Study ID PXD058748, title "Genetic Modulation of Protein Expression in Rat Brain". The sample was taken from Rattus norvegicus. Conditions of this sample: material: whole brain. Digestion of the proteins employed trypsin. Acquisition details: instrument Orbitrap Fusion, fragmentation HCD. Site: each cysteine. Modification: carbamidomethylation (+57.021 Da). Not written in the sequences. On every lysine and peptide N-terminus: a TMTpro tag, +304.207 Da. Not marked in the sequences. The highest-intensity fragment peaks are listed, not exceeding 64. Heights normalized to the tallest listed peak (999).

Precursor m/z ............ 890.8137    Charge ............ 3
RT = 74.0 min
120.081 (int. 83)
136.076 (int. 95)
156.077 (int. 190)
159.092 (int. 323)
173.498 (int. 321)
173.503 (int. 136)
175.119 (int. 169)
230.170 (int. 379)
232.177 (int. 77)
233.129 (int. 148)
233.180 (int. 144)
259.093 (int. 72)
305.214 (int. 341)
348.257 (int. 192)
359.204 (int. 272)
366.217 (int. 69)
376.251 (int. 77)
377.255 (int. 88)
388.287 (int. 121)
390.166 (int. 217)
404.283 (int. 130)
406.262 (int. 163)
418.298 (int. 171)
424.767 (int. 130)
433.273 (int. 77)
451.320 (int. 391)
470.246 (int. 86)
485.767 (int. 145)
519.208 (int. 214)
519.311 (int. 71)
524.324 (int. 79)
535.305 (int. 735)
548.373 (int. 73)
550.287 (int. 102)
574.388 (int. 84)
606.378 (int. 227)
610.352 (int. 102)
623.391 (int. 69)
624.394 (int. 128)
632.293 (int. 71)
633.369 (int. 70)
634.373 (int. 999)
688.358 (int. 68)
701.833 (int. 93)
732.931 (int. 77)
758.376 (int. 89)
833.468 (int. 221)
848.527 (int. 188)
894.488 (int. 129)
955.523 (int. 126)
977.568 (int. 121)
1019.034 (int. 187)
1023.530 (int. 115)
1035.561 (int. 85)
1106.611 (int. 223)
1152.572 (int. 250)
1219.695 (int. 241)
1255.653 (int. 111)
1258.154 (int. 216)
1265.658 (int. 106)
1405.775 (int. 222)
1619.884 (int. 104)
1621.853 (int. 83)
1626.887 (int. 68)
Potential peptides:
- TEVPYEELWLEEGKPSR, 0.99
Modifications: only the fixed ones
Molecular formula: C109[13C]14H190N24[15N]4O37
Monoisotopic mass: 2669.4198 Da
Explained intensity: 54%
Bonds covered: 13 of 16
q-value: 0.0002
Precursor neutral mass: 2669.419 Da
Residues the ladder does not order: P4-Y5, G13-K14, P15-S16
Labelled peaks: Y immonium = 136.08, W immonium = 159.09, y1 = 175.12, EE internal = 259.09, intact tag = 305.21, y3 = 359.20, PYE internal = 390.17, b1 = 406.26, y5^2 = 424.77, PYEE internal = 519.21, b2 = 535.31, a3 = 606.38, y8^2 = 610.35, PYEEL internal = 632.29, b3 = 634.37, y5 = 848.53, b5 = 894.49, y6 = 977.57, y14^2 = 1019.03, b6 = 1023.53, y7 = 1106.61, b7 = 1152.57, y8 = 1219.70, b8 = 1265.66, y9 = 1405.78